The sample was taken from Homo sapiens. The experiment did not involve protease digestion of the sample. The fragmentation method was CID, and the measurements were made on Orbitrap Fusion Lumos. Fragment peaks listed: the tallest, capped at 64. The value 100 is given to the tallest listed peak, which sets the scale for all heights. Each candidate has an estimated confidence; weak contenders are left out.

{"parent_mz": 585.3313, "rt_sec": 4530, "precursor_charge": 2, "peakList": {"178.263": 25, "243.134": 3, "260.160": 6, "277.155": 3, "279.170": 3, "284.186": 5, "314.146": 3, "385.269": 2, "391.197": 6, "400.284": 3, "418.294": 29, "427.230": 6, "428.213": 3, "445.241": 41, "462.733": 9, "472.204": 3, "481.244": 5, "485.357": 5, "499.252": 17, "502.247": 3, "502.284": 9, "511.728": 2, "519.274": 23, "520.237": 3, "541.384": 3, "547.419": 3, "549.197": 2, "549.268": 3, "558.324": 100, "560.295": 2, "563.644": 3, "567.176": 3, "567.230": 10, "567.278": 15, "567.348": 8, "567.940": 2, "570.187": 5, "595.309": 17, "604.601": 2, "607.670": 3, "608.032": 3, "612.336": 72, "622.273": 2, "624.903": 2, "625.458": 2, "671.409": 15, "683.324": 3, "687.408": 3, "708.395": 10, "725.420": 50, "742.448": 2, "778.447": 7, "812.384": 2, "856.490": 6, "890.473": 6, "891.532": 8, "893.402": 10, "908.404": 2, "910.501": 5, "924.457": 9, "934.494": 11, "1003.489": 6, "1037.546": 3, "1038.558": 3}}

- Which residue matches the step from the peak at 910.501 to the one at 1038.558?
  Observed difference: 128.057. Matching residue: glutamine (Q). Residue mass: 128.059.

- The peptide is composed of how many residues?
  11 residues in total.

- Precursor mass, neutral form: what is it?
  1168.648 Da, calculated as (m/z − 1.00728) × 2.

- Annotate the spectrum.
  260.160 y2, 445.241 y4, 558.324 y5, 671.409 y6, 742.448 y7, 856.490 y8, 428.213 b4, 499.252 b5, 612.336 b6, 725.420 b7, 910.501 b9, 1038.558 b10, 243.134 y2-NH3, 427.230 y4-H2O, 481.244 b5-H2O, 595.309 b6-NH3, 708.395 b7-NH3, 314.146 int. GQQ

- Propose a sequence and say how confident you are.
  1. AELNAIIGQQL	confident, 99%
Probable co-eluting peptide: NYIEFTRIL (2+, m/z 584.82): 391.197 b3, 520.237 b4, 778.447 y6, 891.532 y7, 924.457 b7, 1037.546 b8